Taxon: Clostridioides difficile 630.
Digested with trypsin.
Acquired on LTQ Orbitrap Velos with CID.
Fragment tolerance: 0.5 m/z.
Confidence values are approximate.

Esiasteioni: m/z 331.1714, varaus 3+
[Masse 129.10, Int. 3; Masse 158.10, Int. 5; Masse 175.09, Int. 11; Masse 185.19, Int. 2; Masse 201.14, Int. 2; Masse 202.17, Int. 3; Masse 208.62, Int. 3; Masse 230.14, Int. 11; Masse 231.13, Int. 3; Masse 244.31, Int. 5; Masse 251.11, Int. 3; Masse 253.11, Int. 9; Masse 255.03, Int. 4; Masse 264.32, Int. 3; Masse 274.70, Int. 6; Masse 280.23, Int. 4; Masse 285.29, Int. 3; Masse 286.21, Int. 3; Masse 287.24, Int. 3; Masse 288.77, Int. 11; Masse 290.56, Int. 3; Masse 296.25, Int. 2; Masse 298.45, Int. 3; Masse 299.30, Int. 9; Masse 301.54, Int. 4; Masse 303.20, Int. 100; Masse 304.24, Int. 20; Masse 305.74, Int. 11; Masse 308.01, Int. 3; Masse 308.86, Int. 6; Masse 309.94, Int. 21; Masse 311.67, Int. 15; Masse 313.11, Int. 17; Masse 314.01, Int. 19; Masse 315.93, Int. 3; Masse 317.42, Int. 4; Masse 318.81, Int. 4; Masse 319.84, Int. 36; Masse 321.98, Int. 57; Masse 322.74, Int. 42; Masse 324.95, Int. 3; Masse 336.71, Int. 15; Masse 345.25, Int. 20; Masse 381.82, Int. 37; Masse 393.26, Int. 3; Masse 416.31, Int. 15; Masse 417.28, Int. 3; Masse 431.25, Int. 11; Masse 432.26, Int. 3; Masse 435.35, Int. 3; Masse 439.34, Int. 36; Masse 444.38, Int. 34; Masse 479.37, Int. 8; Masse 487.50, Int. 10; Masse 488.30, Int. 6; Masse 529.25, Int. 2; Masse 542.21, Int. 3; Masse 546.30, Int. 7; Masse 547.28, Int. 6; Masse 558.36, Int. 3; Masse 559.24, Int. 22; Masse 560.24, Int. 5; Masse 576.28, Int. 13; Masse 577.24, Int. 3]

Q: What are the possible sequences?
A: NDKM[+15.9949]ALQR (high, 99%)

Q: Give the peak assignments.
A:
y1	175.09
y2	303.20
y3	416.31
y6^2+	381.82
y7^2+	439.34
b2	230.14
b4^2+	253.11
b5	576.28
b5^2+	288.77
b6^2+	345.25
b5-17	559.24
y3 M+1	417.28
b5-17 M+1	560.24
b5 M+1	577.24

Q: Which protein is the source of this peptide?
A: Chaperone protein DnaK (dnaK, Q182E8), residues 226 to 233.

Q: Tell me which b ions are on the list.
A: b2, b4, b5 and b6.

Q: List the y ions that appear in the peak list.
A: y1, y2, y3, y6 and y7.